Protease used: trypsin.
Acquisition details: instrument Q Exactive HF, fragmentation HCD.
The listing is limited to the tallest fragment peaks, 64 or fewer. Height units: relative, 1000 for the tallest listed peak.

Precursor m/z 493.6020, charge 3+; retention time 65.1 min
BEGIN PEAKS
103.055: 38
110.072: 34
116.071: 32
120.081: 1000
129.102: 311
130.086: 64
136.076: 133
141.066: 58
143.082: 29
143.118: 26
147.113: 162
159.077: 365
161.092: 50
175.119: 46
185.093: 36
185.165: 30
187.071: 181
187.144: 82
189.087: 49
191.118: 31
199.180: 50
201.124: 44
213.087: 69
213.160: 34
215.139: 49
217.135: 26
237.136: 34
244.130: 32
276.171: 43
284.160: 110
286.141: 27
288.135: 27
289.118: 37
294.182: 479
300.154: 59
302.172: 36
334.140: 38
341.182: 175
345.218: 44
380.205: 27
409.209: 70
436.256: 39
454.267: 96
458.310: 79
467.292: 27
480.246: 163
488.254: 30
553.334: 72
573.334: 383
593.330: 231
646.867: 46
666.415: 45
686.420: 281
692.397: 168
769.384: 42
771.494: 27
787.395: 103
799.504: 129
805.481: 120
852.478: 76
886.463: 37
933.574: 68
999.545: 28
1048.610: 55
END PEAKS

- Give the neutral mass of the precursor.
  That works out to 1477.784 Da: (m/z − 1.00728) × 3.

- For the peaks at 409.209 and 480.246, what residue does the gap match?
  With a residue mass of 71.037, alanine (A) matches the gap of 71.037.

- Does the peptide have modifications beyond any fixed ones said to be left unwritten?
  No, nothing to report.

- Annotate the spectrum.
  147.113,y1 +K
294.182,y2 +F
409.209,y3 +D
480.246,y4 +A
593.330,y5 +L
692.397,y6 +V
805.481,y7 +L
933.574,y8 +K
467.292,y8^2
1048.610,y9 +D
573.334,y10^2 +P
646.867,y11^2 +F
187.071,b2 +DA
334.140,b3 +F
787.395,b7
886.463,b8 +V
999.545,b9 +L
129.102,y1-H2O
130.086,y1-NH3
276.171,y2-H2O
769.384,b7-H2O
159.077,a2
185.093,PD-CO internal
185.165,LV-CO internal
213.087,PD internal
213.160,LV internal
244.130,DK internal
300.154,LAD internal
341.182,PDK internal
454.267,PDKL internal
488.254,FPDK internal
553.334,PDKLV internal
666.415,PDKLVL internal
120.081,F immonium

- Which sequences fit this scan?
  DAFPDKLVLADFK [99%]
Likely also present: STILDLVAR (2+), giving y1 175.119, b2 189.087, b3 302.172, y4 458.310, y6 686.420, y7 799.504